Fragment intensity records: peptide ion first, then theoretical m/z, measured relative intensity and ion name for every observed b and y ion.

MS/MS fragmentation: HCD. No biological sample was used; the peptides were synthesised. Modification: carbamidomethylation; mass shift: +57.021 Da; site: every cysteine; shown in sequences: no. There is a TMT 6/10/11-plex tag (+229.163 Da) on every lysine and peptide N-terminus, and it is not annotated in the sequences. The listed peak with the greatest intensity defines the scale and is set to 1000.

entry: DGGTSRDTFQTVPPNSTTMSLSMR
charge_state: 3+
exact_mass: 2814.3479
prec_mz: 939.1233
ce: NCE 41
mz: [175.119, 306.159, 345.197, 402.219, 459.728, 506.276, 510.251, 560.288, 593.308, 612.789, 647.320, 647.815, 661.316, 698.339, 724.348, 747.873, 825.396, 918.448, 926.443, 1013.475, 1127.518, 1128.541, 1207.576, 1224.571, 1236.086, 1294.623, 1321.624, 1395.670, 1494.739, 1521.740]
intensity: [280, 90, 150, 90, 100, 90, 60, 140, 140, 60, 160, 440, 220, 360, 180, 230, 170, 70, 160, 210, 450, 170, 80, 550, 90, 120, 1000, 130, 80, 100]
ann: ["y1", "y2", "b1", "b2", "b7++", "y4", "b8++", "b4", "y5", "y11++", "b5", "b10++", "y12++", "b11++", "y6", "b12++", "y7", "b7", "y8", "y9", "y10", "y20++", "y22++", "y11", "y23++", "b10", "y12", "b11", "b12", "y14"]

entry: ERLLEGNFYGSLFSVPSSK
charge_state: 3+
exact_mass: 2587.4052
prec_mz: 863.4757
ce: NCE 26
mz: [324.200, 373.734, 376.276, 435.766, 463.308, 550.340, 594.832, 647.393, 676.364, 704.875, 746.461, 748.391, 804.933, 833.493, 878.467, 921.983, 971.517, 980.561, 1237.699]
intensity: [220, 20, 20, 20, 30, 40, 20, 1000, 50, 30, 70, 90, 210, 150, 210, 240, 250, 80, 10]
ann: ["y4++", "y5++", "y1", "b5++", "y2", "y3", "b8++", "y4", "b9++", "b10++", "y5", "b11++", "b12++", "y6", "b13++", "b14++", "b15++", "y7", "y10"]

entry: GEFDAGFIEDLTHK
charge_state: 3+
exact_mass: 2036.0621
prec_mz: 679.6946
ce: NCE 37
mz: [257.171, 287.192, 307.695, 364.237, 376.276, 416.234, 421.750, 486.272, 513.335, 542.814, 563.303, 614.382, 644.859, 678.330, 727.466, 749.367, 806.388, 842.493, 953.457, 971.536, 1066.541, 1084.620, 1195.583, 1288.710, 1310.610, 1423.694, 1524.742]
intensity: [490, 20, 210, 80, 730, 100, 80, 60, 720, 50, 60, 530, 10, 480, 160, 170, 1000, 190, 830, 210, 120, 60, 50, 10, 220, 30, 20]
ann: ["y2++", "b1", "y3++", "y4++", "y1", "b2", "y5++", "y6++", "y2", "y7++", "b3", "y3", "y9++", "b4", "y4", "b5", "b6", "y5", "b7", "y6", "b8", "y7", "b9", "y9", "b10", "b11", "b12"]

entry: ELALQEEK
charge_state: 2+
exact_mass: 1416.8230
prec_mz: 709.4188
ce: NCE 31
mz: [359.213, 376.276, 381.713, 472.297, 505.318, 543.334, 634.361, 656.418, 762.419, 784.477, 875.504, 913.519, 946.541, 1042.562, 1059.625]
intensity: [920, 630, 20, 780, 540, 1000, 580, 700, 740, 520, 700, 420, 800, 400, 670]
ann: ["b1", "y1", "y4++", "b2", "y2", "b3", "y3", "b4", "y4", "b5", "y5", "b6", "y6", "b7", "y7"]

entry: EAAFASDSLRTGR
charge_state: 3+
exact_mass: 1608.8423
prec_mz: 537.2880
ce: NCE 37
mz: [175.119, 232.140, 245.148, 301.690, 333.188, 345.206, 359.213, 402.720, 430.250, 446.236, 481.754, 489.289, 501.287, 555.289, 590.807, 626.326, 639.338, 648.355, 689.405, 689.862, 718.373, 719.393, 804.432, 806.425, 891.464, 921.452, 962.501, 1008.484, 1109.570]
intensity: [100, 30, 20, 30, 130, 1000, 120, 30, 150, 20, 40, 10, 540, 60, 70, 210, 30, 410, 60, 10, 100, 180, 10, 50, 20, 230, 20, 20, 10]
ann: ["y1", "y2", "y4++", "y5++", "y3", "y6++", "b1", "y7++", "b2", "y8++", "y9++", "y4", "b3", "y10++", "y11++", "y12++", "b10++", "b4", "y6", "b11++", "b12++", "b5", "y7", "b6", "y8", "b7", "y9", "b8", "y10"]

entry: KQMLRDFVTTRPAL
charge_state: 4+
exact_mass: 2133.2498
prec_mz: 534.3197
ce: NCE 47
mz: [132.102, 203.139, 294.218, 300.192, 358.247, 372.576, 410.918, 423.767, 456.293, 459.941, 480.309, 492.964, 526.646, 557.341, 558.360, 560.329, 587.428, 588.330, 615.873, 658.388, 689.407, 757.457, 904.525, 1019.552]
intensity: [290, 161, 532, 742, 1000, 113, 887, 839, 113, 226, 403, 81, 81, 290, 258, 81, 129, 81, 129, 629, 226, 194, 242, 129]
ann: ["y1", "y2", "b1++", "y3", "b2++", "b5+++", "b6+++", "b3++", "y4", "b7+++", "b4++", "b8+++", "b9+++", "y5", "b5++", "b10+++", "b1", "y10++", "b6++", "y6", "b7++", "y7", "y8", "y9"]

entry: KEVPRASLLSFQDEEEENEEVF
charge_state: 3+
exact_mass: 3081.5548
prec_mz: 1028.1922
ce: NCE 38
mz: [166.086, 265.155, 294.218, 358.739, 408.273, 534.850, 570.369, 587.428, 613.885, 670.427, 716.471, 726.969, 770.485, 815.539, 844.019, 908.048, 965.562, 1030.083, 1094.604, 1159.126, 1223.647, 1280.668, 1345.190, 1409.711]
intensity: [310, 190, 20, 170, 120, 80, 30, 160, 90, 200, 230, 370, 430, 160, 310, 380, 1000, 340, 320, 260, 120, 70, 40, 20]
ann: ["y1", "y2", "b1++", "b2++", "b3++", "b5++", "b6++", "b1", "b7++", "b8++", "b2", "b9++", "b10++", "b3", "b11++", "b12++", "b13++", "b14++", "b15++", "b16++", "b17++", "b18++", "b19++", "b20++"]

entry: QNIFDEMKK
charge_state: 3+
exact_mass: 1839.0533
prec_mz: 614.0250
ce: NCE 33
mz: [120.081, 358.229, 367.270, 376.276, 432.791, 472.272, 497.312, 554.825, 585.356, 628.360, 684.902, 732.424, 732.900, 733.534, 741.923, 847.451, 864.574, 976.494, 993.617, 1107.534, 1108.644, 1255.712]
intensity: [20, 230, 50, 190, 280, 130, 1000, 100, 140, 200, 90, 30, 70, 20, 280, 290, 10, 40, 10, 20, 10, 10]
ann: ["F immonium", "b1", "y2++", "y1", "y3++", "b2", "y4++", "y5++", "b3", "y6++", "y7++", "b4", "b8++", "y2", "y8++", "b5", "y3", "b6", "y4", "b7", "y5", "y6"]